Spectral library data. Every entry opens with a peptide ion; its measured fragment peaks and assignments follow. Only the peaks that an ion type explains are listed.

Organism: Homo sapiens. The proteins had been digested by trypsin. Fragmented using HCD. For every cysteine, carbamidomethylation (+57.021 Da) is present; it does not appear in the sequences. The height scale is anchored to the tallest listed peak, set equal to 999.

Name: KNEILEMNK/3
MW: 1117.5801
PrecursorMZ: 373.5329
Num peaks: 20
129.1019 519 y1-H2O
130.0861 267 y1-NH3
147.1124 999 y1
226.1182 277 b2-NH3
243.1465 157 b2
244.1274 179 y2-NH3
261.1547 366 y2
354.1731 139 b3-H2O
355.1601 96 b3-NH3
357.1742 134 internal NEI
375.1676 61 y3-NH3
392.1948 351 y3
457.2737 171 a4
467.2614 122 b4-H2O
468.2451 271 b4-NH3
485.2709 649 b4
503.2269 534 y4-H2O
521.2374 559 y4
598.3555 95 b5
634.3242 203 y5
Est. probability: 99%

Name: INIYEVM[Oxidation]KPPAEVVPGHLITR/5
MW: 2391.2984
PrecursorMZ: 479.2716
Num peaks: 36
110.0728 191 immonium H
136.0772 169 immonium Y
175.1209 107 y1
195.0898 67 internal GH
200.1413 117 a2
201.1255 46 internal EV-CO
211.1106 89 b2-NH3
223.1576 27 internal HL-CO
228.1367 460 b2
229.1205 44 internal EV
251.1532 51 internal HL
259.1431 24 y2-NH3
265.1640 57 y7³⁺
276.1399 61 internal M[Oxidation]K
276.1703 66 y2
292.1425 103 internal PGH
293.1157 42 internal YE
296.2009 26 internal VVP
320.2041 466 y5²⁺
341.2219 143 b3
348.7155 112 y6²⁺
388.2367 65 y7-H2O²⁺
389.2544 247 y3
391.2042 44 internal NIY
395.1991 115 internal PPAE
397.2423 999 y7²⁺
405.2281 72 internal PGHL
446.7785 122 y8²⁺
494.2681 62 internal PPAEV
502.3400 376 y4
520.2473 44 internal NIYE
639.3994 105 y5
693.4078 107 y13²⁺
696.4227 205 y6
793.4781 465 y7
892.5434 24 y8
Est. probability: 99%